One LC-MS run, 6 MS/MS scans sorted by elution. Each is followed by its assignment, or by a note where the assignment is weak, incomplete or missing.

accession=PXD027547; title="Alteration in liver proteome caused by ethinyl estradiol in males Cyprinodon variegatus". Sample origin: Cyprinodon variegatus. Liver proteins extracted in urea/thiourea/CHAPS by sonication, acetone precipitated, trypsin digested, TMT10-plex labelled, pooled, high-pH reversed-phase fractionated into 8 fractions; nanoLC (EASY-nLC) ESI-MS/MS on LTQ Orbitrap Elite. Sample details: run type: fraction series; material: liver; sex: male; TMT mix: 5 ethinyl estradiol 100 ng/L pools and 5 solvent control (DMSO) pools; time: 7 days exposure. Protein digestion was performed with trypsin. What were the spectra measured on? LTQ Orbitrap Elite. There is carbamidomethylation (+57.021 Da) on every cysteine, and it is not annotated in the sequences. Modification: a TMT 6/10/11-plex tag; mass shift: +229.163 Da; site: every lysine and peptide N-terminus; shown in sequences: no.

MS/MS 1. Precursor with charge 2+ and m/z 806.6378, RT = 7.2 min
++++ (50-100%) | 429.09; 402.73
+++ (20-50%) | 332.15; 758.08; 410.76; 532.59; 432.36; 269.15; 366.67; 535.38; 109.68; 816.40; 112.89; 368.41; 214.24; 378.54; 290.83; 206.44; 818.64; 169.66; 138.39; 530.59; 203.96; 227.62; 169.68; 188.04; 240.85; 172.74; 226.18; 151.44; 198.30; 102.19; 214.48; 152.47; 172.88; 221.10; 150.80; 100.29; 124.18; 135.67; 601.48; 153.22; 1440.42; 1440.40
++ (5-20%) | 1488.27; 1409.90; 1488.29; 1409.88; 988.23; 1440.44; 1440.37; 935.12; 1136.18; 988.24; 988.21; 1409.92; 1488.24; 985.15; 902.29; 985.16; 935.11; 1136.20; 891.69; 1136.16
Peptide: not identified

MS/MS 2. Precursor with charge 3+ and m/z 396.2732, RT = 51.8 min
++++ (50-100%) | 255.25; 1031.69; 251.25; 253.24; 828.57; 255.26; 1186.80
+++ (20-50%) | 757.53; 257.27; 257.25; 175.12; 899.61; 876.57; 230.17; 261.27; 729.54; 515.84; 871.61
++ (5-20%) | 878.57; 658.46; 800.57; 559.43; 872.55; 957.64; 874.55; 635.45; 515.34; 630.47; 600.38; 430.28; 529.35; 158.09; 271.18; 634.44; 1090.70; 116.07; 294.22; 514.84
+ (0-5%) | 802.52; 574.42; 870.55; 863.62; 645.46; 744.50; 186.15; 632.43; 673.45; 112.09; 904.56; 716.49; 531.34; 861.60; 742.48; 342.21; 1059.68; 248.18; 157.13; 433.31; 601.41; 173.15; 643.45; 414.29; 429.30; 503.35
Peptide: KAVAAIR
Conf.: good, 95%
Alternatives: -
Protein: Succinate--CoA ligase [GDP-forming] subunit beta, mitochondrial (SUCLG2, A0A3Q2C7K3)
Annotated peaks: imm R-NH3 (112.09), y1-NH3 (158.09), y1 (175.12), tag ion (230.17), y2-NH3 (271.18), b1 2+ (294.22), y3-NH3 (342.21), y4 (430.28), y5 (529.35), a1 (559.43), y6 (600.38), a2 (630.47), b2 (658.46), a3 (729.54), b3 (757.53), a4 (800.57), b4 (828.57), a5 (871.61), b5 (899.61), prec (1186.80)

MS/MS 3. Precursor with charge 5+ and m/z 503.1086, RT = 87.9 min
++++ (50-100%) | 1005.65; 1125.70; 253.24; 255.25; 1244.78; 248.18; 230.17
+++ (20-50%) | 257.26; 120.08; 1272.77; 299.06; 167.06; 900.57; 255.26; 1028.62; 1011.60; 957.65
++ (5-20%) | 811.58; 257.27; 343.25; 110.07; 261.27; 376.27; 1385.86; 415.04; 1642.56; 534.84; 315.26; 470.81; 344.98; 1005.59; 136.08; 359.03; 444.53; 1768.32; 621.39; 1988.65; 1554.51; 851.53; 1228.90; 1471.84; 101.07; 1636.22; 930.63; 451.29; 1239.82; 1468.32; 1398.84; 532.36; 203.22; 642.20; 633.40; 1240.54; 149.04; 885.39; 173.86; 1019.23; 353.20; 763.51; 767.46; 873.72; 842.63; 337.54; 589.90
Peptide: unknown

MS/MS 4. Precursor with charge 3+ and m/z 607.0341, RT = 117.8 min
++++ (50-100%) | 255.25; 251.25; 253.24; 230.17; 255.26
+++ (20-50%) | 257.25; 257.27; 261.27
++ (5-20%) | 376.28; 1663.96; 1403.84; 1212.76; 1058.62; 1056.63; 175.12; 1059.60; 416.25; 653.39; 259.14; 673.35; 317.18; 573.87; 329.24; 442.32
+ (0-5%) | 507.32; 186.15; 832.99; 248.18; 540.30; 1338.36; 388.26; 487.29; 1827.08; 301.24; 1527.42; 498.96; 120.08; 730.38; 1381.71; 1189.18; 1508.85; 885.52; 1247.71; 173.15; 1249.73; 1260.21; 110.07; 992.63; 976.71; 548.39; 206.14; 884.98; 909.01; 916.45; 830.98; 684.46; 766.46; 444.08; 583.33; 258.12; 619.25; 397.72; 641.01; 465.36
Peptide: WAADGWGLKK
Conf.: fair, 80%
Alternatives: anything else, speculative, 20%
Annotated peaks: tag ion (230.17), y1 (376.28), a1 (388.26), b1 (416.25), b2 (487.29), y6 2+ (573.87), b4 (673.35), b5 (730.38), b6 (916.45), y9 (1403.84)

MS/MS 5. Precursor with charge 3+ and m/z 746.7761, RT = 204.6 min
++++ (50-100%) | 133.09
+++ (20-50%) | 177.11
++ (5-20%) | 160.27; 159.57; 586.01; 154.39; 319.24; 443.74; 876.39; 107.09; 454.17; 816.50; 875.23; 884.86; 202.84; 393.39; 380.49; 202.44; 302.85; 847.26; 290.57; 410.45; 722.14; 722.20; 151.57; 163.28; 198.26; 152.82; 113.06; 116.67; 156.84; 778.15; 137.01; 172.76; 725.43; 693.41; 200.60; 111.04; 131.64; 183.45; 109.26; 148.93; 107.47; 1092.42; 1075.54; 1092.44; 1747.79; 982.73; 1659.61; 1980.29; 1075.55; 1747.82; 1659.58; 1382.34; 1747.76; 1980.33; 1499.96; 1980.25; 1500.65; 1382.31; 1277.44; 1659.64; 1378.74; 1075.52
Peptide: unidentified

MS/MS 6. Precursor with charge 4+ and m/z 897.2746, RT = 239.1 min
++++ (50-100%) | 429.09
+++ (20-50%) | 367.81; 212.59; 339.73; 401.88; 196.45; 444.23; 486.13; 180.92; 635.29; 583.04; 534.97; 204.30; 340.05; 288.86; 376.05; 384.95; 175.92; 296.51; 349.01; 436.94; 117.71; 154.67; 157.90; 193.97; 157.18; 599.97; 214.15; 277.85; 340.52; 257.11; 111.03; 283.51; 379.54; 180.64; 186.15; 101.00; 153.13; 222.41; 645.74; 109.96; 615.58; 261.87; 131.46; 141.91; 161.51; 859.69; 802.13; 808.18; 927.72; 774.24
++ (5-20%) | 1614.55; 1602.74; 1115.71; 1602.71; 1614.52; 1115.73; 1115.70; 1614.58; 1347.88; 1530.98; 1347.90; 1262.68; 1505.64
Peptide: no reliable match